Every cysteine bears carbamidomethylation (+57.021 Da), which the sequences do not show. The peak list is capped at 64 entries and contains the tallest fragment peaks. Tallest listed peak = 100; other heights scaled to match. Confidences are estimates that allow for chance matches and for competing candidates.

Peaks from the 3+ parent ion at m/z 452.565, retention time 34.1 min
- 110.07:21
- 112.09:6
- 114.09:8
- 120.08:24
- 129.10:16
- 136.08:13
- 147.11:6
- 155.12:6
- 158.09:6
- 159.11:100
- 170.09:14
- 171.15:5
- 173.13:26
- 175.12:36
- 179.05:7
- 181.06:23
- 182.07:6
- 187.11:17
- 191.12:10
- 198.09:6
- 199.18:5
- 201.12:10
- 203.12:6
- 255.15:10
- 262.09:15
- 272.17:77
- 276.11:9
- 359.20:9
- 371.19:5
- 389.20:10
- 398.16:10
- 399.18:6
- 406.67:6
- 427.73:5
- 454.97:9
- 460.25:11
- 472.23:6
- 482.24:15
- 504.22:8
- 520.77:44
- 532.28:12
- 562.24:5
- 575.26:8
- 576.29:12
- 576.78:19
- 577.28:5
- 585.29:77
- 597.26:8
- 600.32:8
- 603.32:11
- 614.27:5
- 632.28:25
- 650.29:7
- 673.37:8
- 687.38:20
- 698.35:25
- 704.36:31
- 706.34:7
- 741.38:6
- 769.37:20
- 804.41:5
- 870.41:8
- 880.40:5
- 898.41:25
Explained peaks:
- a2, 159.11
- y2, 272.17
- y9²⁺, 585.29
- y8²⁺, 520.77
- y1, 175.12
- y6, 698.35
- b2, 187.11
- y9-H2O²⁺, 576.29
- y2-NH3, 255.15
- y1-NH3, 158.09
- internal-EWR, 472.23
- Imm-R-NH3, 112.09
- y7²⁺, 427.73
Ranked matches:
1. SVEWRPAEEPR	99%
Modified residues: none
Molecular formula: C59H90N18O19
Calculated mass: 1354.6630 Da
Bond coverage: 6 of 10
Protein match: Procollagen galactosyltransferase 1 (COLGALT1, Q8NBJ5)
Species: Homo sapiens

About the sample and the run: Sample organism: Homo sapiens. Peptide fragmentation: HCD.